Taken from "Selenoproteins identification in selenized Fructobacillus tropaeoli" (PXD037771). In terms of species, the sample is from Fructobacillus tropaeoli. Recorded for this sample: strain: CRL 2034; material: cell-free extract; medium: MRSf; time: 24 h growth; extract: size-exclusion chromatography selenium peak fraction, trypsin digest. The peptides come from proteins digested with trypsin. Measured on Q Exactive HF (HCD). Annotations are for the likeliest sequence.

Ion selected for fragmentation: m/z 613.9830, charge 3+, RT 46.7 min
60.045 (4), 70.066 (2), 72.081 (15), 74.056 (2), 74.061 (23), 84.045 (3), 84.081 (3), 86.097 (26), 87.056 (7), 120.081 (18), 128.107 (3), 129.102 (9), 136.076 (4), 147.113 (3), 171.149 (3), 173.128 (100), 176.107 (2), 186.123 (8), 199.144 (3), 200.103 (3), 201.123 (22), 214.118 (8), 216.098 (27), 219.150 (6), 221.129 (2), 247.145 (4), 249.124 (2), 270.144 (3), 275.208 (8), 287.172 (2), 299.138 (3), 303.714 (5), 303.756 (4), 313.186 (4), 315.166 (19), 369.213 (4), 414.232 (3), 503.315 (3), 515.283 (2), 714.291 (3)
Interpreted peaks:
173.13	a2
216.10	int TN
86.10	Imm-L/I
74.06	y1^2+
201.12	b2
315.17	int TNV
120.08	Imm-F
72.08	Imm-V
129.10	y1-H2O
186.12	int NV-CO
275.21	y2
214.12	int NV
87.06	Imm-N
219.15	int VF-CO
60.05	a1
313.19	int NVV
247.15	int VF
199.14	int VV
414.23	int TNVV
147.11	y1
84.08	Imm-K-NH3
503.32	y4
171.15	int VV-CO
221.13	int FT-CO
249.12	int FT
515.28	b5
Possible identities: {"SLTNVVFTTGDSDLDKK": "90%"}
PTMs: none
Monoisotopic mass: 1838.9262 Da
Mass error: +0.5 ppm
Explained intensity: 88%
Bond coverage: 5 of 16
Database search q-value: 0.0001
Protein match: Phosphoserine aminotransferase (serC, A0ABM9MP17)
Taxon: Fructobacillus tropaeoli
Observed mass: 1838.927 Da
Stretches of unproven order: S1-L2, T3-V5, V6-D13, L14-D15